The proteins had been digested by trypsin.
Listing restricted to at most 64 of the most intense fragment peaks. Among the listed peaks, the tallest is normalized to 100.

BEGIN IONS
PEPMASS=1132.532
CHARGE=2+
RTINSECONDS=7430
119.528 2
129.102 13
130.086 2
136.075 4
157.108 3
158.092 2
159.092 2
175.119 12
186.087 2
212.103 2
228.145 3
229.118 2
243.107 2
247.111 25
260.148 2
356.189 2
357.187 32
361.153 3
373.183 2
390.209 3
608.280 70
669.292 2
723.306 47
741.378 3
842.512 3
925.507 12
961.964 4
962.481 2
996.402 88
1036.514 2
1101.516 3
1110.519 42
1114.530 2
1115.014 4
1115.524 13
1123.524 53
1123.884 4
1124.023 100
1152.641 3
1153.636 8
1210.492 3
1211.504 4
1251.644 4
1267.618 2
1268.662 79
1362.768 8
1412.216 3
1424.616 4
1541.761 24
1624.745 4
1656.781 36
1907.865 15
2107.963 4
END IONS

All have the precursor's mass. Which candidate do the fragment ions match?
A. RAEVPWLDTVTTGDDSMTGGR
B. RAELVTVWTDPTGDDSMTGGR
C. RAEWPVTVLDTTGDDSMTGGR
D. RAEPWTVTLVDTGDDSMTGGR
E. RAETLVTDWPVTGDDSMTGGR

D - RAEPWTVTLVDTGDDSMTGGR. Matched b and y ions per candidate: 12 for A, 12 for B, 14 for C, 16 for D and 12 for E.

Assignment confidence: confident, 99%
Explained peaks: 175.119 -> y1; 390.209 -> y4; 608.280 -> y6; 723.306 -> y7; 996.402 -> y10; 1210.492 -> y12; 1424.616 -> y14; 1624.745 -> y16; 1907.865 -> y18; 2107.963 -> y20; 228.145 -> b2; 357.187 -> b3; 1153.636 -> b10; 1268.662 -> b11; 1541.761 -> b14; 1656.781 -> b15; 157.108 -> y1-H2O; 158.092 -> y1-NH3; 373.183 -> y4-NH3; 1251.644 -> b11-NH3; 1123.524 -> parent-H2O++; 1124.023 -> parent-NH3++; 159.092 -> imm W; 1211.504 -> y12 iso1